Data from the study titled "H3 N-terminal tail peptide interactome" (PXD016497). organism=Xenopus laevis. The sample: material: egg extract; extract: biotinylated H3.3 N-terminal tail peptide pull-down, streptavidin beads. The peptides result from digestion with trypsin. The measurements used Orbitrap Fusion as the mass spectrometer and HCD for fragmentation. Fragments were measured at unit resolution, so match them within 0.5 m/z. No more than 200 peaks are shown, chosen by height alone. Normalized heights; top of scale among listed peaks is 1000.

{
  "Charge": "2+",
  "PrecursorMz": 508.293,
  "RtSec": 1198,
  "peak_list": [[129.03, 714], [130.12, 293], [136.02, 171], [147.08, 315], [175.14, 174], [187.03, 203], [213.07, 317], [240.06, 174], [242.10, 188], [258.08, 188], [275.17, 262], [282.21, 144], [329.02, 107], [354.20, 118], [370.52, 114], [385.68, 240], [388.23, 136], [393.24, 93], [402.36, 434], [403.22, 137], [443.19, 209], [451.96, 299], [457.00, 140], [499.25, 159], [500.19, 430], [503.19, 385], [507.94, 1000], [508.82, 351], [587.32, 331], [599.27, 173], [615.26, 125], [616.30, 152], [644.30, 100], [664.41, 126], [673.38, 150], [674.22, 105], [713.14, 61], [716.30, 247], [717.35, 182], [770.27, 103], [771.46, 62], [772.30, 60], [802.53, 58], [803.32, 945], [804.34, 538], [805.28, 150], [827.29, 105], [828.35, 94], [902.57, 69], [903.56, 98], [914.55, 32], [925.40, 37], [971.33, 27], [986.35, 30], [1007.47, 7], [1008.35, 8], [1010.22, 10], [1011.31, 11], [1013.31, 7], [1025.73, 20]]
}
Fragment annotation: 147.08 -> y1 | 275.17 -> y2 | 388.23 -> y3 | 587.32 -> y5 | 716.30 -> y6 | 803.32 -> y7 | 402.36 -> y7(2+) | 902.57 -> y8 | 451.96 -> y8(2+) | 213.07 -> b2 | 500.19 -> b5 | 129.03 -> y1-H2O | 258.08 -> y2-NH3 | 282.21 -> b3-H2O | 804.34 -> y7 M+1
Peptide: [Acetyl]-AVSEAQLKK
Assignment confidence: 99%
Mods: acetylation on the N-terminus
Chemical formula: C44H78N12O15
Calculated monoisotopic mass: 1014.5710 Da
Explained intensity: 46%
Source protein: Tumor susceptibility 101 L homeolog isoform X1 (tsg101.L, A0A8J1MW83)
Organism: Xenopus laevis
Order taken from the database: none